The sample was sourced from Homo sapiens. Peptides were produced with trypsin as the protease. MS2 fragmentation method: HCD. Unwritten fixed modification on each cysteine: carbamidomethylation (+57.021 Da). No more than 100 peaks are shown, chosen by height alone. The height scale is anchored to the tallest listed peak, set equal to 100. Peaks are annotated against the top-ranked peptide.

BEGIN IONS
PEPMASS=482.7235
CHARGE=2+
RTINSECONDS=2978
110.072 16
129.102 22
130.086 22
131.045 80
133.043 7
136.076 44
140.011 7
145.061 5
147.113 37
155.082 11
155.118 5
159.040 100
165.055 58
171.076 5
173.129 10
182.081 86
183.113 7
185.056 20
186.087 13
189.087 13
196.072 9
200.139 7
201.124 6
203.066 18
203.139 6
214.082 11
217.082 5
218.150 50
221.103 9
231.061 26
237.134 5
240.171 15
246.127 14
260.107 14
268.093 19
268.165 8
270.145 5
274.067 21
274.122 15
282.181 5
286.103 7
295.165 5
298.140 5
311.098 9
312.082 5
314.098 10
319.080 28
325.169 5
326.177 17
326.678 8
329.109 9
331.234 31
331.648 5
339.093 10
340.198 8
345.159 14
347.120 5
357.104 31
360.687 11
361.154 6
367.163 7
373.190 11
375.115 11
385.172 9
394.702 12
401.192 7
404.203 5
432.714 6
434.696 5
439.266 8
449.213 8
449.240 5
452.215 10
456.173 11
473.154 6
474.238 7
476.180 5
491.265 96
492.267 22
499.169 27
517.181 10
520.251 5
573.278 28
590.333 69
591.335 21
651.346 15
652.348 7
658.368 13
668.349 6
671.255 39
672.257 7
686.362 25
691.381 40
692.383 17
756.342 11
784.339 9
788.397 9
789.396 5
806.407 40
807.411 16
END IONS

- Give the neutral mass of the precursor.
  The calculation (m/z − 1.00728) × 2 returns 963.432 Da.

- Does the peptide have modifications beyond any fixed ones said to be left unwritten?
  Yes - carbamylation on the N-terminus.

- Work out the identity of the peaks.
  147.113  y1
218.150  y2
331.234  y3
491.265  y4
590.333  y5
691.381  y6
806.407  y7
159.040  b1
274.067  b2
375.115  b3
129.102  y1-H2O
130.086  y1-NH3
200.139  y2-H2O
201.124  y2-NH3
474.238  y4-NH3
788.397  y7-H2O
394.702  y7-H2O++
357.104  b3-H2O
456.173  b4-H2O
131.045  a1
347.120  a3
189.087  internal DT-CO
217.082  internal DT
246.127  internal CL-CO
260.107  internal VC
274.122  internal CL
345.159  internal CLA
361.154  internal TVC
373.190  internal VCL
476.180  internal DTVC
133.043  immonium C(cam)
492.267  y4 13C
591.335  y5 13C
692.383  y6 13C
789.396  y7-H2O 13C
807.411  y7 13C

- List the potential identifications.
  1) (+43.01)-DDTVCLAK [firm, 99%]

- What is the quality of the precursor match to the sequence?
  The calculated m/z is 482.7238, so the error is -0.7 ppm.